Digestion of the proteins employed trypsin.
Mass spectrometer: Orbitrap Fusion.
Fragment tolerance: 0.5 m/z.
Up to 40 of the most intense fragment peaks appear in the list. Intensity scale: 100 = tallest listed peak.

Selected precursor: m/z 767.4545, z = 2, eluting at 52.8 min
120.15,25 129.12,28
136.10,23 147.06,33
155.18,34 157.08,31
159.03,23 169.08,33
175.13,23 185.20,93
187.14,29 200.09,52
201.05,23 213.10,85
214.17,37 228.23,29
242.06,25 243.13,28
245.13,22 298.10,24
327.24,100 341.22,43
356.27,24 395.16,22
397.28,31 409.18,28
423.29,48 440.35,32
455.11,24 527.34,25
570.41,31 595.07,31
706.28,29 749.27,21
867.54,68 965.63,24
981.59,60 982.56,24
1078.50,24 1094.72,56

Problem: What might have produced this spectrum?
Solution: LVNLLNPSIFYLK
Confidence in the match: 99%

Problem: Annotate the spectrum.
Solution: b3 at 327.24; a2 at 185.20; b2 at 213.10; y7 at 867.54; y8 at 981.59; y9 at 1094.72; y3 at 423.29; y1 at 147.06; b4 at 440.35; y4 at 570.41; y2-NH3 at 243.13; y1-H2O at 129.12; F immonium at 120.15; y8 M+1 at 982.56; Y immonium at 136.10

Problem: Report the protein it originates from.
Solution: Orotidine 5'-phosphate decarboxylase (pyrF, P57358), residues 27 to 39.

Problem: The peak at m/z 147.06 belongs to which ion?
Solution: The peak at m/z 147.06 belongs to y1, i.e. the last residue (K), charge 1+.

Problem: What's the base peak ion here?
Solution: Peak m/z 327.24 -> b3: the first 3 residues (LVN), charge 1+.

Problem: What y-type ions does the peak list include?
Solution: y1, y3, y4, y7, y8 and y9.